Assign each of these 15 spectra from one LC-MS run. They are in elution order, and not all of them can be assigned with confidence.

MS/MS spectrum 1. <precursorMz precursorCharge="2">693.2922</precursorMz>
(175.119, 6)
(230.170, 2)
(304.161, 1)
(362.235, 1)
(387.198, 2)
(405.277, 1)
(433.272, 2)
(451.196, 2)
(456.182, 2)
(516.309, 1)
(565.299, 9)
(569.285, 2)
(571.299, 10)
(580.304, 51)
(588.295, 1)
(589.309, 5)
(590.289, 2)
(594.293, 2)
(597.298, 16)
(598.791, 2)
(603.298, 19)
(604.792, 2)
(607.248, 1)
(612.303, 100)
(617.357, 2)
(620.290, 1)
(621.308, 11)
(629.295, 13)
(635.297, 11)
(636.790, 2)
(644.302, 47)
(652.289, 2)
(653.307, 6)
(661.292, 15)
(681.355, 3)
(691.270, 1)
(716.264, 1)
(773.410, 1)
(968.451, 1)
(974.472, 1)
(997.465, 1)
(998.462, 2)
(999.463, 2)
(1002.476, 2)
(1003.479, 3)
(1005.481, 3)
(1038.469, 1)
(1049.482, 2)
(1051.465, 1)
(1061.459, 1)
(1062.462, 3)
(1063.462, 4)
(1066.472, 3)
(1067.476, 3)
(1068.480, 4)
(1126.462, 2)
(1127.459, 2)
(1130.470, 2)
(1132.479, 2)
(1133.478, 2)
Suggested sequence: [TMTpro]-GAM[Oxidation]TS[Phospho]SM[Oxidation]ER
Est. probability: 0.50
Other contenders: [TMTpro]-GAM[Oxidation]TSS[Phospho]M[Oxidation]ER [0.50]
Too few site-determining ions to place the modification firmly.
Peaks accounted for (best match): y1 +R (175.119) | y2 +E (304.161) | y3 +M[Oxidation] (451.196) | b1 +[TMTpro]-G (362.235) | b2 +A (433.272) | b3 +M[Oxidation] (580.304) | b4 +T (681.355) | y3-CH4SO (387.198) | y5-H3PO4 (607.248) | b3-CH4SO (516.309) | b4-CH4SO (617.357) | a2 (405.277) | precursor-H3PO4(2+) (644.302) | precursor-CH4SO(2+) (661.292)

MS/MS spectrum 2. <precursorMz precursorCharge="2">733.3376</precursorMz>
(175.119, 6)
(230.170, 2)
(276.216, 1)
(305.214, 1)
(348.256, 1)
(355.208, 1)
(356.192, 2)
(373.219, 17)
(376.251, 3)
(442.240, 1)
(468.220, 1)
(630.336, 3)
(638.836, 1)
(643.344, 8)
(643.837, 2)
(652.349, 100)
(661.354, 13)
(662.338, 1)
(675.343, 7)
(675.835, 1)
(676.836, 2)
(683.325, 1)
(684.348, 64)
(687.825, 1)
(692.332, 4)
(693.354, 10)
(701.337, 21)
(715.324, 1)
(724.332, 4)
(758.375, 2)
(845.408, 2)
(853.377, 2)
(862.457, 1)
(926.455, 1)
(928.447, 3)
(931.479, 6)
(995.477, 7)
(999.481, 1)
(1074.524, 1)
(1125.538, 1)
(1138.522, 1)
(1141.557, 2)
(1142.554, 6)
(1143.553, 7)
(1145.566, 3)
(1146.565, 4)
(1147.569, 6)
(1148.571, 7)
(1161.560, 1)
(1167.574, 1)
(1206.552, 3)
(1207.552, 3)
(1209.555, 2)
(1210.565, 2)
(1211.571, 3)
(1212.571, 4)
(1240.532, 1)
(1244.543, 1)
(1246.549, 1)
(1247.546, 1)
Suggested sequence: [TMTpro]-AM[Oxidation]STSQS[Phospho]PTR
Est. probability: 0.60
Other contenders: [TMTpro]-AM[Oxidation]ST[Phospho]SQSPTR [0.30]; [TMTpro]-AM[Oxidation]S[Phospho]TSQSPTR [0.10]
Too few site-determining ions to place the modification firmly.
Peaks accounted for (best match): y1 +R (175.119) | y3 +PT (373.219) | b1 +[TMTpro]-A (376.251) | b6 (926.455) | y3-H2O (355.208) | y3-NH3 (356.192) | y4-H3PO4 (442.240) | y7-H3PO4 (758.375) | y8-H3PO4 (845.408) | b4-H2O (693.354) | b6-CH4SO (862.457) | b7-H3PO4 (995.477) | a1 (348.256) | precursor-H3PO4(2+) (684.348) | precursor-CH4SO(2+) (701.337) | precursor-H2O(2+) (724.332) | whole tag (305.214)

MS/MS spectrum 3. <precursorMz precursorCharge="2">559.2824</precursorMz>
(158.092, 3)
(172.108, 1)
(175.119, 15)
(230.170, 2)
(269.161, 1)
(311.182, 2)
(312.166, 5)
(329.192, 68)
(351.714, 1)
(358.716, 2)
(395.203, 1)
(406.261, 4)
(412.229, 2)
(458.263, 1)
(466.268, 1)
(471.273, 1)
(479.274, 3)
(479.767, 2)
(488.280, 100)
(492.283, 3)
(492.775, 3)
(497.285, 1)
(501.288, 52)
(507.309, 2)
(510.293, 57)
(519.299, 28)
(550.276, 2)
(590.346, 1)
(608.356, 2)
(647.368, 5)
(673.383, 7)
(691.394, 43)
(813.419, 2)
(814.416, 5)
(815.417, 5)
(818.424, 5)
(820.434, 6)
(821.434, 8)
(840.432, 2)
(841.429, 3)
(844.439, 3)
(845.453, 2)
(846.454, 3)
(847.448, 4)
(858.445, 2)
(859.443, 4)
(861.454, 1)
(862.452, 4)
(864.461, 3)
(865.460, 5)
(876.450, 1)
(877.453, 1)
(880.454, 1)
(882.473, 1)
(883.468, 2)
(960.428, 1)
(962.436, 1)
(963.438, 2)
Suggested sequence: [TMTpro]-TTTT[Phospho]PGR
Est. probability: 0.90
Peaks accounted for: y1 +R (175.119) | y3 +PG (329.192) | b1 +[TMTpro]-T (406.261) | b2 +T (507.309) | b3 +T (608.356) | y1-NH3 (158.092) | y3-H2O (311.182) | y3-NH3 (312.166) | y4-H3PO4 (412.229) | b3-H2O (590.346) | b4-H3PO4 (691.394) | precursor-H3PO4(2+) (510.293) | precursor-H2O(2+) (550.276)

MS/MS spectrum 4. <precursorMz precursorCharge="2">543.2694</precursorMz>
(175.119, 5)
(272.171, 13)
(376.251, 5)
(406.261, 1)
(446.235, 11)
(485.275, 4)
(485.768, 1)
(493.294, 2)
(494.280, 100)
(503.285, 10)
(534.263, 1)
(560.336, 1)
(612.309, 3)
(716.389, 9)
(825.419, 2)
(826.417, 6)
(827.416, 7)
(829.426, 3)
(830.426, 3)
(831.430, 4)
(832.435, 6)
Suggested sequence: [TMTpro]-APS[Phospho]PSSR
Est. probability: 0.40
Other contenders: [TMTpro]-APSPSS[Phospho]R [0.15]; [TMTpro]-APSPS[Phospho]SR [0.10]; [TMTpro]-TSPGS[Phospho]PR [0.05]
Peaks accounted for (best match): y1 +R (175.119) | y4 +PSS (446.235) | b1 +[TMTpro]-A (376.251) | a3 (612.309) | precursor-H3PO4(2+) (494.280) | precursor-H2O(2+) (534.263)

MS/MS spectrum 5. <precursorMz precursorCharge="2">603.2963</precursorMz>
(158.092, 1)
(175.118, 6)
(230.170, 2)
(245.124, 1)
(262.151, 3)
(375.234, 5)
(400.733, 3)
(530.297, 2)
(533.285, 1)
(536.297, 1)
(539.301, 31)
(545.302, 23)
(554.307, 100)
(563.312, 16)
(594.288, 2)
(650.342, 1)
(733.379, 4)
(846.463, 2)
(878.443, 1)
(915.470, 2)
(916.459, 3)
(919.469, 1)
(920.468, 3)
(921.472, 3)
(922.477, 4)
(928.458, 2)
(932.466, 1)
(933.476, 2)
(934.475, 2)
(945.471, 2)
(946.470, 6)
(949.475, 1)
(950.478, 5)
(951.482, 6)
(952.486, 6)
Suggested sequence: [TMTpro]-GGGSST[Phospho]LSR
Est. probability: 0.85
Other contenders: [TMTpro]-GGGS[Phospho]STLSR [0.10]
Too few site-determining ions to place the modification firmly.
Peaks accounted for (best match): y1 +R (175.118) | y2 +S (262.151) | y3 +L (375.234) | b4 (563.312) | b5 +S (650.342) | y1-NH3 (158.092) | y2-NH3 (245.124) | b4-H2O (545.302) | b6-H3PO4 (733.379) | b7-H3PO4 (846.463) | precursor-H3PO4(2+) (554.307) | precursor-H2O(2+) (594.288)

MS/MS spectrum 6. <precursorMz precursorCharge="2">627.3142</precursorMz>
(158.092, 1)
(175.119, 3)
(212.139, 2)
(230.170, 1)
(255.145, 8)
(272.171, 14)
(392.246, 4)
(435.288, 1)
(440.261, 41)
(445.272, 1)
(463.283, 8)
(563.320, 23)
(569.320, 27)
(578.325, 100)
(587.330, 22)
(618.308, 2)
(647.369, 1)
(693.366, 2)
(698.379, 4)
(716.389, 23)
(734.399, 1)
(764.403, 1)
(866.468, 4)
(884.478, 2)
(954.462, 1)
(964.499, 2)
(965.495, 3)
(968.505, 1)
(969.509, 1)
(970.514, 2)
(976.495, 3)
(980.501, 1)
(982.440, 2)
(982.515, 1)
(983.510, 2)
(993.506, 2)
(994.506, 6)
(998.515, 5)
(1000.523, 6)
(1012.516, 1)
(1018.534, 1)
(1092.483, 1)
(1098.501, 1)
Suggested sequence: [TMTpro]-SAPSS[Phospho]PAPR
Est. probability: 0.95
Other contenders: [TMTpro]-SAPS[Phospho]SPAPR [0.05]
Too few site-determining ions to place the modification firmly.
Peaks accounted for (best match): y1 +R (175.119) | y2 +P (272.171) | y4 +PA (440.261) | b1 +[TMTpro]-S (392.246) | b2 +A (463.283) | b4 +PS (647.369) | y1-NH3 (158.092) | y2-NH3 (255.145) | y7-H3PO4 (693.366) | y8-H3PO4 (764.403) | b2-H2O (445.272) | b5-H3PO4 (716.389) | b7-H3PO4 (884.478) | a2 (435.288) | precursor-H3PO4(2+) (578.325) | precursor-H2O(2+) (618.308)

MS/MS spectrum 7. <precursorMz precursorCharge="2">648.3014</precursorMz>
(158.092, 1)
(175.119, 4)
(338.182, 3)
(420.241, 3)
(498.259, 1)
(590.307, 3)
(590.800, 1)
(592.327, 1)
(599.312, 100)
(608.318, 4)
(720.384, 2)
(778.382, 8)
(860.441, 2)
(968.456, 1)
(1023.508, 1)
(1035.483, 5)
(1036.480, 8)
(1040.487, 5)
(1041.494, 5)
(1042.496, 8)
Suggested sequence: [TMTpro]-DATQAS[Phospho]YR
Est. probability: 0.98
Peaks accounted for: y1 +R (175.119) | y2 +Y (338.182) | b1 +[TMTpro]-D (420.241) | b3 +AT (592.327) | b4 +Q (720.384) | y1-NH3 (158.092) | y7-H3PO4 (778.382) | b6-H3PO4 (860.441) | b7-H3PO4 (1023.508) | precursor-H3PO4(2+) (599.312)

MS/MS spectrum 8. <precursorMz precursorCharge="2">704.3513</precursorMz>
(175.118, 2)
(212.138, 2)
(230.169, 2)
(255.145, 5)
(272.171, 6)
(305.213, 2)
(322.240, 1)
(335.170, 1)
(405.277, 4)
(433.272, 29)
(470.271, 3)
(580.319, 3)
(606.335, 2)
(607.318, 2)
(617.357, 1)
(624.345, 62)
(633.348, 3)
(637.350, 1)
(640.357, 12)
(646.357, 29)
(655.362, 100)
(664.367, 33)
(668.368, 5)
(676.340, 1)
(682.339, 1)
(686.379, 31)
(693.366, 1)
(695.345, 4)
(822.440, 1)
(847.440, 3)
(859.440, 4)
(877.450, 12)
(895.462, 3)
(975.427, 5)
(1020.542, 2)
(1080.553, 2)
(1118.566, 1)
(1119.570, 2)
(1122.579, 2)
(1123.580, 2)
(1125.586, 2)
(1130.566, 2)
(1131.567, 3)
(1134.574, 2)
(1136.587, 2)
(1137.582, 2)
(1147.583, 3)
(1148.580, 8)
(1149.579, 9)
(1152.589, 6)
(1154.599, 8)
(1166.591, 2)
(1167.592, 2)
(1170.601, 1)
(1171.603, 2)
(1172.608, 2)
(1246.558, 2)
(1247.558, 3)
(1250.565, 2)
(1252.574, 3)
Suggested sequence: [TMTpro]-QPSS[Phospho]PGPTPR
Est. probability: 0.99
Peaks accounted for: y1 +R (175.118) | y2 +P (272.171) | y4 +PT (470.271) | y6 +PG (624.345) | y9 +PSS[Phospho] (975.427) | b1 +[TMTpro]-Q (433.272) | b3 +PS (617.357) | y2-NH3 (255.145) | y6-H2O (606.335) | y6-NH3 (607.318) | y7-H3PO4 (693.366) | y9-H3PO4 (877.450) | b4-H3PO4 (686.379) | a1 (405.277) | precursor-H3PO4(2+) (655.362) | precursor-H2O(2+) (695.345) | whole tag (305.213)

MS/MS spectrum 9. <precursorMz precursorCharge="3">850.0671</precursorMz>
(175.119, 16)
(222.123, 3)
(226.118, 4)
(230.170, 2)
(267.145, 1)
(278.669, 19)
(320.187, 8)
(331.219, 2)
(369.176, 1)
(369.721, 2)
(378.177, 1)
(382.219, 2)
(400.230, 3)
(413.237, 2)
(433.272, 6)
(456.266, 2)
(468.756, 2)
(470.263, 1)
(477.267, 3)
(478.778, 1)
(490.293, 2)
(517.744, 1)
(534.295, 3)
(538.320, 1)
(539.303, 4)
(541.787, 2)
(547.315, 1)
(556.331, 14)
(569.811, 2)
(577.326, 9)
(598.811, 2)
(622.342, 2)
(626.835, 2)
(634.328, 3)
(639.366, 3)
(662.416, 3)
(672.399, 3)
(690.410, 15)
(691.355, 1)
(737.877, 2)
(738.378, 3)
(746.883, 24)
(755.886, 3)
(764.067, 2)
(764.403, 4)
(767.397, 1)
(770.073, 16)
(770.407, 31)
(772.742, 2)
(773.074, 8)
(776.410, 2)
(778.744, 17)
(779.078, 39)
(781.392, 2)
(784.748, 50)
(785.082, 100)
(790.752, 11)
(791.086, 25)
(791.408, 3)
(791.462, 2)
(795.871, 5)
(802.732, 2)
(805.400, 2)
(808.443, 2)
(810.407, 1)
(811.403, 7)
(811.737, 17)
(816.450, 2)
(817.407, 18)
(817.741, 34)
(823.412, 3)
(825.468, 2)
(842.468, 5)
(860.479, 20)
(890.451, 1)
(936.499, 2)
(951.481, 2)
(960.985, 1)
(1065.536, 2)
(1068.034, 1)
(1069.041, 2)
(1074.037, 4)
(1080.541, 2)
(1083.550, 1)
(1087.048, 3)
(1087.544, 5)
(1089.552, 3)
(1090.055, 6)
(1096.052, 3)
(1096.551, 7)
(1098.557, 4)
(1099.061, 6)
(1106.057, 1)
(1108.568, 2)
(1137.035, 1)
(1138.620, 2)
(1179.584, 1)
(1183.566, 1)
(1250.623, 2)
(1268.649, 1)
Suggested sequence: [TMTpro]-QGSITS[Phospho]PQANEQSVT[Phospho]PQRR
Est. probability: 0.98
Peaks accounted for: y1 +R (175.119) | y2 +R (331.219) | y4 +PQ (556.331) | y4(2+) (278.669) | y5(2+) +T[Phospho] (369.176) | y13(2+) (795.871) | b1 +[TMTpro]-Q (433.272) | b2 +G (490.293) | b3 +S (577.326) | b4 +I (690.410) | b5 +T (791.462) | b8 +S[Phospho]PQ (1183.566) | y4-H2O (538.320) | y4-NH3 (539.303) | y5-H3PO4 (639.366) | y5-H3PO4(2+) (320.187) | y6-H3PO4(2+) (369.721) | y7-H3PO4 (825.468) | y7-H3PO4(2+) (413.237) | y8-H3PO4(2+) (477.267) | y8-NH3(2+) (517.744) | y9-H3PO4(2+) (541.787) | y10-H3PO4(2+) (598.811) | y11-H3PO4(2+) (634.328) | y13-H3PO4(2+) (746.883) | b4-H2O (672.399) | b6-H3PO4 (860.479) | a4 (662.416) | precursor-H3PO4(3+) (817.407) | internal-PQR (382.219) | precursor-H3PO4(3+) isotope (817.741)

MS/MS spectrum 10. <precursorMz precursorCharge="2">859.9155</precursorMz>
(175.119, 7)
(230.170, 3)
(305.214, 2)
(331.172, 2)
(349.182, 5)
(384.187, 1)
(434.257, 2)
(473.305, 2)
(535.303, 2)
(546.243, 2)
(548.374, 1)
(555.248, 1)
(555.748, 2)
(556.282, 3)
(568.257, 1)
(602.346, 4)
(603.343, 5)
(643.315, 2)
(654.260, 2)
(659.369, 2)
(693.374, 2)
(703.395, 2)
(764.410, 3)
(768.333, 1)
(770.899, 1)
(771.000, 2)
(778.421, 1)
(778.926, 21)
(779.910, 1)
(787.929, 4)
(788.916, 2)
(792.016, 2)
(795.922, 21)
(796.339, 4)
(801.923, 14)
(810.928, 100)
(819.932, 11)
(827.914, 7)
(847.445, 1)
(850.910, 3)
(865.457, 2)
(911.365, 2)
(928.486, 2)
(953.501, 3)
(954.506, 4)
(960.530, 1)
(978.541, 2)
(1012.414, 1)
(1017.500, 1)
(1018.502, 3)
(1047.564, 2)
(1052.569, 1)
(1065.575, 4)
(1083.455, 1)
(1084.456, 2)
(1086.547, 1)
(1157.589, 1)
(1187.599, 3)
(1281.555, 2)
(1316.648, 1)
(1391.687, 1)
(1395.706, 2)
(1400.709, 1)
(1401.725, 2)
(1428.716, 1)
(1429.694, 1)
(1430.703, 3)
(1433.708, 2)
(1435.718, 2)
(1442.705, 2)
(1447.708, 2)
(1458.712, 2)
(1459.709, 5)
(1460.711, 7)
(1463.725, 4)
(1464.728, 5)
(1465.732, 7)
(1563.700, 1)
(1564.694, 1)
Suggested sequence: [TMTpro]-ETSAATLSPGAS[Phospho]SR
Est. probability: 0.50
Other contenders: [TMTpro]-ETSAATLSPGASS[Phospho]R [0.50]
Too few site-determining ions to place the modification firmly.
Peaks accounted for (best match): y1 +R (175.119) | y6 (654.260) | b1 +[TMTpro]-E (434.257) | b2 +T (535.303) | b4 +SA (693.374) | b5 +A (764.410) | b6 +T (865.457) | b7 +L (978.541) | b8 +S (1065.575) | y3-H3PO4 (331.172) | y6-H3PO4 (556.282) | y7-H3PO4 (643.315) | y10-H3PO4 (928.486) | y12-H3PO4 (1086.547) | y13-H3PO4 (1187.599) | b6-H2O (847.445) | b7-H2O (960.530) | b8-H2O (1047.564) | precursor-H3PO4(2+) (810.928) | precursor-H2O(2+) (850.910) | whole tag (305.214)

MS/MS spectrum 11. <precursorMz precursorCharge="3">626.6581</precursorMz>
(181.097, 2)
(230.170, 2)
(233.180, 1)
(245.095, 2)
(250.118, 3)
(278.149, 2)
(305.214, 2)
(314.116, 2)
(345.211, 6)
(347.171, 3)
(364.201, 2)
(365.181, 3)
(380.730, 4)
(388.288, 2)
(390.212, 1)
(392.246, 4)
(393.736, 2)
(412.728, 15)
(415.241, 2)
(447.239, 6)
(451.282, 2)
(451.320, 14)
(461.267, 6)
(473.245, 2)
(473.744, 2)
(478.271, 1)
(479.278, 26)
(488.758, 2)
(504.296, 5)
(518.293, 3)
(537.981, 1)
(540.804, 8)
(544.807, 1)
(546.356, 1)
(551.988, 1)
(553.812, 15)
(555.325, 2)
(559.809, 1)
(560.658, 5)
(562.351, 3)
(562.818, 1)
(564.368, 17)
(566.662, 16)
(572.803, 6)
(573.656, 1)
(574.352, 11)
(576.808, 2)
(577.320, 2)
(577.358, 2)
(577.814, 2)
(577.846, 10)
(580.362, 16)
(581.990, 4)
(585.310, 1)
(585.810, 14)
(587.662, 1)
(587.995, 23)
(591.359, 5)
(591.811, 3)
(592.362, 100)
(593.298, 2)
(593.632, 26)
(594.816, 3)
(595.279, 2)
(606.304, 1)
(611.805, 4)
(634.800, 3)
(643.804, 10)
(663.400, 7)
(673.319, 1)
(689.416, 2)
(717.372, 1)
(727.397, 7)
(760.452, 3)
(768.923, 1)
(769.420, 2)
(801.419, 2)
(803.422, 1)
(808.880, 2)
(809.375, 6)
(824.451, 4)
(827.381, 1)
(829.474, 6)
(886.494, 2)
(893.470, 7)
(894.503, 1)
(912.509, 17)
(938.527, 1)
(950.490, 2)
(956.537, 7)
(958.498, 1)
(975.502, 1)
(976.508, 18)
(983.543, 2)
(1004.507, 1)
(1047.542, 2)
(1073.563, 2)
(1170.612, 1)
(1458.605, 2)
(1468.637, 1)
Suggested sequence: [TMTpro]-SSLPPTS[Phospho]PM[Oxidation]EK[TMTpro]
Est. probability: 0.98
Peaks accounted for: y1 +K[TMTpro] (451.320) | y2 +E (580.362) | y3 +M[Oxidation] (727.397) | y3(2+) (364.201) | y4 +P (824.451) | y4(2+) (412.728) | y7(2+) +PTS[Phospho] (595.279) | y8(2+) +P (643.804) | b1 +[TMTpro]-S (392.246) | b2 +S (479.278) | b3 +L (592.362) | b4 +P (689.416) | y2-H2O (562.351) | y3-CH4SO (663.400) | y4-CH4SO (760.452) | y4-CH4SO(2+) (380.730) | y5-H3PO4 (893.470) | y5-H3PO4(2+) (447.239) | y8-H3PO4(2+) (594.816) | y8-CH4SO(2+) (611.805) | y8-H2O(2+) (634.800) | b2-H2O (461.267) | b3-H2O (574.352) | b7-H3PO4 (956.537) | a2 (451.282) | a3 (564.368) | internal-PM[Oxidation] (245.095) | whole tag (305.214)

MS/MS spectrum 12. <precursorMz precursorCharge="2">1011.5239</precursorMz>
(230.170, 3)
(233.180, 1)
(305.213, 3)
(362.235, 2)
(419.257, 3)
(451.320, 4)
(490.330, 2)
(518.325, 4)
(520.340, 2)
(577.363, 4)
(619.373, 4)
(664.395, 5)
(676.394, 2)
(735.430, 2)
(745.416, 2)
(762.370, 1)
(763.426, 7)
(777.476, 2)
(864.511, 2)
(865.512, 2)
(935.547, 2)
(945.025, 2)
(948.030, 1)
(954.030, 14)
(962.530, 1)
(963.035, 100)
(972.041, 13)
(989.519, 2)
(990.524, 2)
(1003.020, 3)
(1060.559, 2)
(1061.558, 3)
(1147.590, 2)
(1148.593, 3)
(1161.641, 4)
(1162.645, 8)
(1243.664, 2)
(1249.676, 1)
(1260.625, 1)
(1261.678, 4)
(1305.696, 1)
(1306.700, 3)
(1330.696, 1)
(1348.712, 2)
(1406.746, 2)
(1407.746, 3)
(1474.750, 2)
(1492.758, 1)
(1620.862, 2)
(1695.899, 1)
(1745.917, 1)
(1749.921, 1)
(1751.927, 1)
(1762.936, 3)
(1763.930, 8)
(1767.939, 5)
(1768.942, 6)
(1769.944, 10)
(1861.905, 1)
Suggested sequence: [TMTpro]-GGVTGSPEASISGS[Phospho]K[TMTpro]
Est. probability: 0.95
Other contenders: [TMTpro]-GGVTGSPEASIS[Phospho]GSK[TMTpro] [0.05]
Too few site-determining ions to place the modification firmly.
Peaks accounted for (best match): y1 +K[TMTpro] (451.320) | y4 +SGS[Phospho] (762.370) | b1 +[TMTpro]-G (362.235) | b2 +G (419.257) | b3 +V (518.325) | b4 +T (619.373) | b5 +G (676.394) | b6 +S (763.426) | b8 +PE (989.519) | b9 +A (1060.559) | b10 +S (1147.590) | y2-H3PO4 (520.340) | y3-H3PO4 (577.363) | y4-H3PO4 (664.395) | y5-H3PO4 (777.476) | y6-H3PO4 (864.511) | y7-H3PO4 (935.547) | y9-H3PO4 (1161.641) | y11-H3PO4 (1305.696) | y12-H3PO4 (1406.746) | b6-H2O (745.416) | a3 (490.330) | a6 (735.430) | precursor-H3PO4(2+) (962.530) | whole tag (305.213) | y6-H3PO4 isotope (865.512) | b8 isotope (990.524) | b9 isotope (1061.558) | b10 isotope (1148.593)

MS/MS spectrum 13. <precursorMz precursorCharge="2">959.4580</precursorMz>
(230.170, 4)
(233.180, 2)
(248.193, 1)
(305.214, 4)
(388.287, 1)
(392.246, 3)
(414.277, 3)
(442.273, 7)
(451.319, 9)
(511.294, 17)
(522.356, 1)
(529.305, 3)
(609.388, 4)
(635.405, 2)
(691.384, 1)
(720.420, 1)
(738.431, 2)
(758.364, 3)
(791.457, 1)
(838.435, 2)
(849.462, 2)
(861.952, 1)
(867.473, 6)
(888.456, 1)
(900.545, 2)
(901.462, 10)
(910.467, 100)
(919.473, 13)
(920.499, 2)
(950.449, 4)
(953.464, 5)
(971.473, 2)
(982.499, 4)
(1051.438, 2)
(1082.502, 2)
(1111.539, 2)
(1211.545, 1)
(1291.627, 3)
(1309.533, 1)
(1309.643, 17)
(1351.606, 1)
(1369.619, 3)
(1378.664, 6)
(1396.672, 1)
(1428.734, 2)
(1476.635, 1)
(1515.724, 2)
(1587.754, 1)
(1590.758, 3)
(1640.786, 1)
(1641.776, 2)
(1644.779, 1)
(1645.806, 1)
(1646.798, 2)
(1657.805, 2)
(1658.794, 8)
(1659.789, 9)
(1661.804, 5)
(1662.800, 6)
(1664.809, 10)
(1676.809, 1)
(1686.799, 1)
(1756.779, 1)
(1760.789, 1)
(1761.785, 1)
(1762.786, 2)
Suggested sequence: [TMTpro]-HS[Phospho]PTEDEESAK[TMTpro]
Est. probability: 0.95
Peaks accounted for: y1 +K[TMTpro] (451.319) | y2 +A (522.356) | y3 +S (609.388) | y4 +E (738.431) | y5 +E (867.473) | y6 +D (982.499) | y7 +E (1111.539) | y9 +PT (1309.643) | y10 +S[Phospho] (1476.635) | b1 +[TMTpro]-H (442.273) | b6 (1051.438) | b8 +EE (1309.533) | y4-H2O (720.420) | y5-H2O (849.462) | y9-H2O (1291.627) | y10-H3PO4 (1378.664) | b2-H3PO4 (511.294) | b5-H3PO4 (838.435) | b6-H3PO4 (953.464) | b7-H3PO4 (1082.502) | b8-H3PO4 (1211.545) | b10-H3PO4 (1369.619) | a1 (414.277) | precursor-H3PO4(2+) (910.467) | precursor-H2O(2+) (950.449) | whole tag (305.214)

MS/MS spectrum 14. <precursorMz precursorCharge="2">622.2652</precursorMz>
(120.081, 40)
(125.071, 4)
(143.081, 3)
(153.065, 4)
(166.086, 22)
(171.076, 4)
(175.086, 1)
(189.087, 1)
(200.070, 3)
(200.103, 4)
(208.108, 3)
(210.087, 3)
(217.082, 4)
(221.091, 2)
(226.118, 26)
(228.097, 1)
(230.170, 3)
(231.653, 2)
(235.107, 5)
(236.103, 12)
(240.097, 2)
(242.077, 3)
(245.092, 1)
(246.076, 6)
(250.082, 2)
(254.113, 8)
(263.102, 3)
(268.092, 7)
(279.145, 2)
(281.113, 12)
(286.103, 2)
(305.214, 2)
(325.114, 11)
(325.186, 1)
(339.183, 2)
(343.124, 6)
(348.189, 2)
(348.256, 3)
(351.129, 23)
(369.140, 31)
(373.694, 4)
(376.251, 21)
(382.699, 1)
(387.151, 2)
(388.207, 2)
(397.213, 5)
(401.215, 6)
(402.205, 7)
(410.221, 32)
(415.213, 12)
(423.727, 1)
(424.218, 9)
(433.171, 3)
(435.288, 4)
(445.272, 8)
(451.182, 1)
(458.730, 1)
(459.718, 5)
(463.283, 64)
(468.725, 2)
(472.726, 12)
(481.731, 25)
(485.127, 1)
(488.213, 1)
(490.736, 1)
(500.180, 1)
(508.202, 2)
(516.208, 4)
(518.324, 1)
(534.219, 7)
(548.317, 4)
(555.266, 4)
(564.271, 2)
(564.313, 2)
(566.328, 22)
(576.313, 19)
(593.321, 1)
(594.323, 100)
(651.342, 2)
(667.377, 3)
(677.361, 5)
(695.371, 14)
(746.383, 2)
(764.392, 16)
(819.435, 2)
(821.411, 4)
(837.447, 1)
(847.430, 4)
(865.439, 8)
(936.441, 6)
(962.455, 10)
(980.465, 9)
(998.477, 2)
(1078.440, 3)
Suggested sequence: [TMTpro]-ASMTS[Phospho]TDF
Est. probability: 0.90
Other contenders: [TMTpro]-ASMTST[Phospho]DF [0.10]
Too few site-determining ions to place the modification firmly.
Peaks accounted for (best match): y1 +F (166.086) | y2 +D (281.113) | b1 +[TMTpro]-A (376.251) | b2 +S (463.283) | b3 +M (594.323) | b4 +T (695.371) | b7 +S[Phospho]TD (1078.440) | y2-H2O (263.102) | y4-H3PO4 (451.182) | b2-H2O (445.272) | b3-H2O (576.313) | b4-H2O (677.361) | b5-H3PO4 (764.392) | b6-H3PO4 (865.439) | b7-H3PO4 (980.465) | a1 (348.256) | a2 (435.288) | a3 (566.328) | a4 (667.377) | internal-TD-CO (189.087) | internal-TD (217.082) | internal-TS[Phospho]TD (485.127) | immonium F (120.081) | whole tag (305.214)

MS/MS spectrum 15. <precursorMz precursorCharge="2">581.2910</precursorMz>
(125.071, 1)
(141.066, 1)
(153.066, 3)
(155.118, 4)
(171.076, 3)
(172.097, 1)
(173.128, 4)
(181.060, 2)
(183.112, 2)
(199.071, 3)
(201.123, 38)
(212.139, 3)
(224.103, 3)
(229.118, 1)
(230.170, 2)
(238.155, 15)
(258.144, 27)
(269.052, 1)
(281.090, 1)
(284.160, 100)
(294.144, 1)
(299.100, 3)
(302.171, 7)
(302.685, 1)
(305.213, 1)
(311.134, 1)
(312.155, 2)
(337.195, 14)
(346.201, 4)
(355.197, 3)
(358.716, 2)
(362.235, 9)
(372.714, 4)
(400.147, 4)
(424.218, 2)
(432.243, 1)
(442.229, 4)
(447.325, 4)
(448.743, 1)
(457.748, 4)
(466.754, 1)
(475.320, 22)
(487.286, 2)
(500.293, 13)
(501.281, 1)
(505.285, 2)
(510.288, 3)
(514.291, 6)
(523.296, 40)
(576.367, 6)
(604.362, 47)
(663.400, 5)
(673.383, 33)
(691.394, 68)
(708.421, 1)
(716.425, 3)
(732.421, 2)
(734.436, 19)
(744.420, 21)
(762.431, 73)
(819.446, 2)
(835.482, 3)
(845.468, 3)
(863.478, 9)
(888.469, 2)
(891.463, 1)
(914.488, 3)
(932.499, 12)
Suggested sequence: [TMTpro]-GLESATS[Phospho]L
Est. probability: 0.99
Peaks accounted for: y2 +S[Phospho]L (299.100) | y3 +T (400.147) | b1 +[TMTpro]-G (362.235) | b2 +L (475.320) | b3 +E (604.362) | b4 +S (691.394) | b5 +A (762.431) | b6 +T (863.478) | y2-H3PO4 (201.123) | y2-H2O (281.090) | y3-H3PO4 (302.171) | b4-H2O (673.383) | b5-H2O (744.420) | b6-H2O (845.468) | b7-H3PO4 (932.499) | a2 (447.325) | a3 (576.367) | a4 (663.400) | a5 (734.436) | a6 (835.482) | internal-TS[Phospho] (269.052) | whole tag (305.213)

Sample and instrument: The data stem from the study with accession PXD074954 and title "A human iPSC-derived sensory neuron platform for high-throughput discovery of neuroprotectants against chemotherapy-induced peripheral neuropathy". Species of origin: Homo sapiens. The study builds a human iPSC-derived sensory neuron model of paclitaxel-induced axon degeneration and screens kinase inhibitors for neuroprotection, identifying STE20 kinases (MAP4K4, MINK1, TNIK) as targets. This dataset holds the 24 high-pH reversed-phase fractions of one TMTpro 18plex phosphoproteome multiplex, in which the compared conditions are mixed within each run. The digestion used trypsin. The mass spectrometer used was Orbitrap Ascend, with HCD as the fragmentation method.